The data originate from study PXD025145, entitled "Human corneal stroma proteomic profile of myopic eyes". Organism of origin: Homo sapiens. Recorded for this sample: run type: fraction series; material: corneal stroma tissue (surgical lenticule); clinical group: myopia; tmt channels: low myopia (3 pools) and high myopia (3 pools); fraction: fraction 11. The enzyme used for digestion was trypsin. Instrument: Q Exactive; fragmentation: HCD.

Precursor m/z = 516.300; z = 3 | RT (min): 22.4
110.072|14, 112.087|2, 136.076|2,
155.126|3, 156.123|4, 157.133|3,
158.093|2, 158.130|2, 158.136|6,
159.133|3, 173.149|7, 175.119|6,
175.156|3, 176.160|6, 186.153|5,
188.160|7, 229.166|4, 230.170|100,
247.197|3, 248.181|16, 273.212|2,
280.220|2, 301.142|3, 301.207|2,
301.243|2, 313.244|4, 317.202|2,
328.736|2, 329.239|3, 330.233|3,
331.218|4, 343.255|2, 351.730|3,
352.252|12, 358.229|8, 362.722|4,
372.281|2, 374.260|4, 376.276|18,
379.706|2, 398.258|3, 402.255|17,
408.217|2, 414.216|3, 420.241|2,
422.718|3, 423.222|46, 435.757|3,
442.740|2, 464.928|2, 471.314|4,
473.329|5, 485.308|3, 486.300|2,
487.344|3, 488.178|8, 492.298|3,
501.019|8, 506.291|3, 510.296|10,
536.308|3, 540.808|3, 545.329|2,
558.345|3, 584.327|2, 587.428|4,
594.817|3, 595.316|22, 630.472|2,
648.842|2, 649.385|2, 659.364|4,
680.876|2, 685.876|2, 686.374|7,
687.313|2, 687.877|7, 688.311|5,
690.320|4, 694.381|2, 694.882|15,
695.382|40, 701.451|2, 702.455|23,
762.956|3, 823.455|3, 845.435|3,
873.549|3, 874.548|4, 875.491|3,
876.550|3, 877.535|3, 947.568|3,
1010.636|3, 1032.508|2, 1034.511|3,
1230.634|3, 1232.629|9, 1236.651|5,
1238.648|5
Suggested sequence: no reliable match